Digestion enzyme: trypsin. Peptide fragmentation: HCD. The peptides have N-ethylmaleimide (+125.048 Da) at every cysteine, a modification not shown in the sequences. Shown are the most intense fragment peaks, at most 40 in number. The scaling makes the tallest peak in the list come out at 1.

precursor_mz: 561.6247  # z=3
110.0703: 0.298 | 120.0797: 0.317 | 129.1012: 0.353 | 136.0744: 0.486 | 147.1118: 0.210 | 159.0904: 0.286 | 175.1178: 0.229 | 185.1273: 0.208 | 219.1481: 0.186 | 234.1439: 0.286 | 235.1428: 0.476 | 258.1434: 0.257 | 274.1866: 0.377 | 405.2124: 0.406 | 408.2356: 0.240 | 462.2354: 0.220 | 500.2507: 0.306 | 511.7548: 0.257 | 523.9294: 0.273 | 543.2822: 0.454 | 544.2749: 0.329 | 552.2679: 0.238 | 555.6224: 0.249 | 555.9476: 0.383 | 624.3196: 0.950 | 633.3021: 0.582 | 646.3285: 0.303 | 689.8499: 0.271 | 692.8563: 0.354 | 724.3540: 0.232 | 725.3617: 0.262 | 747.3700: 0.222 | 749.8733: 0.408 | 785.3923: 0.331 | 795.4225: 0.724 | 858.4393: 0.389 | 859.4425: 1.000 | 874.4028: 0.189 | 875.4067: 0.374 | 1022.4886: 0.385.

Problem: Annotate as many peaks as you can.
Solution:
624.3196 → y12++
633.3021 → b12++
136.0744 → imm. Y
749.8733 → y14++
555.9476 → precursor-NH3+++
692.8563 → y13++
129.1012 → y1-H2O
785.3923 → y15++
500.2507 → y14+++
110.0703 → imm. H
234.1439 → y2
523.9294 → y15+++
689.8499 → b13++
725.3617 → b14++
258.1434 → b5-H2O++
555.6224 → precursor-H2O+++
462.2354 → y13+++
147.1118 → y1
185.1273 → b2

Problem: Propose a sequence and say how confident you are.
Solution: LANHPDRGGSPYIASK, 99%